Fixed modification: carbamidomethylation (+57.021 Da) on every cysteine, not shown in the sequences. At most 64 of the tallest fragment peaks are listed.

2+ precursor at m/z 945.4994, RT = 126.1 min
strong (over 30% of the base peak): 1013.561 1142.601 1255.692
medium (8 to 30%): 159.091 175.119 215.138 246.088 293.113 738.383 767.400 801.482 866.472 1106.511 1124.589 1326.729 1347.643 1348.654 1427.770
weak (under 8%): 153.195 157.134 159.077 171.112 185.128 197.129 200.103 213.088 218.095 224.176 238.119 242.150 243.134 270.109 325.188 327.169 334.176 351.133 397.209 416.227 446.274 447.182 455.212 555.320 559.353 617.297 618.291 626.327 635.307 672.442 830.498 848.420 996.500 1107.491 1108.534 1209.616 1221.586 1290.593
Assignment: GLYETALEPDELITAVR
Estimated probability: 99%
Also possible: n/a
Mods: none
Formula: C84H136N20O29
Theoretical neutral mass: 1888.9782 Da
Share of listed intensity explained: 62%
Backbone bonds with an ion: 12 of 16
Protein match: Carbon-monoxide dehydrogenase (Acceptor) (coxM, Q1LRH7)
Organism: Cupriavidus metallidurans
Precursor neutral mass: 1888.984 Da
Order not fixed by the main ion series: G1-L2, P9-D10, T14-V16
Peak identities:
ion	m/z
y9	1013.561
y10	1142.601
y11	1255.692
y12	1326.729
y13	1427.770
y1	175.119
internal YE	293.113
y7	801.482
internal IT	215.138
y10-H2O	1124.589
y6	672.442
b6-H2O	617.297
internal AL	185.128
internal AL-CO	157.134
internal LE	243.134
b2	171.112
y4	446.274
internal PD	213.088
internal IT-H2O	197.129
b6	635.307
b3	334.176
y5	559.353
internal LEPD	455.212

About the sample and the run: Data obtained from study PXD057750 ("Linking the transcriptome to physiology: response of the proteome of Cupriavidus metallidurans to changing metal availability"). Organism(s): Cupriavidus metallidurans CH34. Recorded for this sample: medium: Tris-buffered mineral salt medium with sodium gluconate. The proteins underwent trypsin digestion. Fragmentation by HCD; spectra measured on Orbitrap Exploris 480.